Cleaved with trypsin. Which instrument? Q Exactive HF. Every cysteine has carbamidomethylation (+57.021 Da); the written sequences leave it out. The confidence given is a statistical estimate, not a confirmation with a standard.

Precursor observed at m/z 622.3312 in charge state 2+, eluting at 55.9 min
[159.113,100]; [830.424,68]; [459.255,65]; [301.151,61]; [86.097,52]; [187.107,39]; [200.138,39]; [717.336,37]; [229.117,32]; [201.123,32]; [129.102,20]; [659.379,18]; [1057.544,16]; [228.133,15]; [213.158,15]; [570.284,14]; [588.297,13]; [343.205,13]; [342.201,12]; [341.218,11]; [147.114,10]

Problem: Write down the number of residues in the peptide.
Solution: 12 amino acid residues.

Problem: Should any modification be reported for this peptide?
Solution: No modifications to list.

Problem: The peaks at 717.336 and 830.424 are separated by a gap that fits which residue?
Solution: Difference 113.088, in line with leucine or isoleucine (L/I) (residue mass 113.084).

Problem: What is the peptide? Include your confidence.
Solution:
  SVNLLEEPTGGK, 99%

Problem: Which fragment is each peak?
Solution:
147.114 → y1+
459.255 → y5+
588.297 → y6+
717.336 → y7+
830.424 → y8+
1057.544 → y10+
187.107 → b2+
301.151 → b3+
129.102 → y1-H2O+
570.284 → y6-H2O+
159.113 → a2+
200.138 → NL-CO internal
228.133 → NL internal
341.218 → NLL internal
86.097 → Imm-L/I

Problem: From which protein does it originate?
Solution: Amino acid ABC transporter ATP-binding protein (NMQ05_03680, A0ACD4B802, Microbacterium maritypicum), residues 57 to 68.

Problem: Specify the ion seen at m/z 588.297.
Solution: The peak at m/z 588.297 belongs to y6+, i.e. the last 6 residues (EPTGGK), charge 1+.